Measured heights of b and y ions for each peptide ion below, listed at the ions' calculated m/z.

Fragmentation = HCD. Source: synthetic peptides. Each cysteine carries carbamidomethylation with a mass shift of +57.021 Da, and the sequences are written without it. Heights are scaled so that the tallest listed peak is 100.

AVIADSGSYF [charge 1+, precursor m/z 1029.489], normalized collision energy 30
171.113 45 b2
284.197 100 b3
329.150 35 y2
355.234 37 b4
470.261 26 b5
557.293 18 b6
701.346 13 b8
746.299 9 y7

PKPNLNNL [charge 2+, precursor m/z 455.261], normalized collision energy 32
132.102 67 y1
219.129 8 b4 2+
226.155 59 b2
246.145 26 y2
275.671 6 b5 2+
323.208 8 b3
332.692 6 b6 2+
389.714 7 b7 2+
437.251 100 b4
550.335 66 b5
664.378 57 b6
684.367 9 y6
778.421 73 b7

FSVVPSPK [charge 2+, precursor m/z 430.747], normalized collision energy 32
147.113 5 y1
235.108 23 b2
244.166 76 y2
331.198 13 y3
334.176 4 b3
428.250 100 y4
527.319 39 y5
626.387 34 y6
713.419 49 y7